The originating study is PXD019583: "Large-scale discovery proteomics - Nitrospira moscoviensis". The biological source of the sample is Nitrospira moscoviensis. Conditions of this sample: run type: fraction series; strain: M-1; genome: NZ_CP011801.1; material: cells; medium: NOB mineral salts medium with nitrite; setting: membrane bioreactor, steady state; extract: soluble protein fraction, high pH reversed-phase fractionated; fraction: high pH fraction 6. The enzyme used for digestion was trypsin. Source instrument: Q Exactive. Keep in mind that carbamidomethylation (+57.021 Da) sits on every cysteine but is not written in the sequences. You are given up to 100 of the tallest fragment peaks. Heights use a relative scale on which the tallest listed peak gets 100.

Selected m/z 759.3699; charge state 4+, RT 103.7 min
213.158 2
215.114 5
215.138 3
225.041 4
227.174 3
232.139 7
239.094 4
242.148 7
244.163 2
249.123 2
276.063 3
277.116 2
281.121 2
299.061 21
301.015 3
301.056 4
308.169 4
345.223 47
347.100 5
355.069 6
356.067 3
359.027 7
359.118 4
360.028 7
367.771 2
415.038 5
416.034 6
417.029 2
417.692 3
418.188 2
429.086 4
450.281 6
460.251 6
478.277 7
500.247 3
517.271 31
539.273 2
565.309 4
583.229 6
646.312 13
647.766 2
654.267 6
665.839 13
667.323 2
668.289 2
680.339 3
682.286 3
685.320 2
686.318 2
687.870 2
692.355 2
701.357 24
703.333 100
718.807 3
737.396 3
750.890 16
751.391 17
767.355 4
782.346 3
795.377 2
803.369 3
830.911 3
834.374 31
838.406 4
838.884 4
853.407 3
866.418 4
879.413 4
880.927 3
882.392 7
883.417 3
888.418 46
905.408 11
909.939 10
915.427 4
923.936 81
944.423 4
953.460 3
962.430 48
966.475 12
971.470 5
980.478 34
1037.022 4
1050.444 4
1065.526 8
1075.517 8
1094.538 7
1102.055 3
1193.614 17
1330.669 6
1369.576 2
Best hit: GLLGHSDSDVLVHAVCDALLGAMGEGDLGR
Certainty: 99%
Mods: only the fixed ones | Monoisotopic mass: 3033.4648 Da | Mass error: -4.7 ppm | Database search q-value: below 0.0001 | Protein: 2-C-methyl-D-erythritol 2,4-cyclodiphosphate synthase (ispF, A0A0K2GFY9) | Protein positions: 30-59 | Organism: Nitrospira moscoviensis | Neutral mass: 3033.450 Da | Residues the ladder does not order: G1-H5, V10-L11, G29-R30
Fragment assignments:
| m/z | ion |
|---|---|
| 232.139 | y2 |
| 345.223 | y3 |
| 460.251 | y4 |
| 517.271 | y5 |
| 646.312 | y6 |
| 703.333 | y7 |
| 834.374 | y8 |
| 417.692 | y8++ |
| 905.408 | y9 |
| 962.430 | y10 |
| 1075.517 | y11 |
| 478.277 | b5 |
| 565.309 | b6 |
| 680.339 | b7 |
| 767.355 | b8 |
| 882.392 | b9 |
| 1094.538 | b11 |
| 1193.614 | b12 |
| 1330.669 | b13 |
| 665.839 | b13++ |
| 701.357 | b14++ |
| 750.890 | b15++ |
| 830.911 | b16++ |
| 888.418 | b17++ |
| 923.936 | b18++ |
| 980.478 | b19++ |
| 1037.022 | b20++ |
| 1065.526 | b21++ |
| 215.114 | y2-NH3 |
| 500.247 | y5-NH3 |
| 685.320 | y7-H2O |
| 944.423 | y10-H2O |
| 692.355 | b14-H2O++ |
| 879.413 | b17-H2O++ |
| 971.470 | b19-H2O++ |
| 450.281 | a5 |
| 213.158 | int(VL) |
| 227.174 | int(LL) |
| 242.148 | int(LGA) |
| 276.063 | int(CD) |
| 308.169 | int(LGH) |
| 347.100 | int(CDA) |
| 359.118 | int(GEGD) |
| 751.391 | b15++ isotope |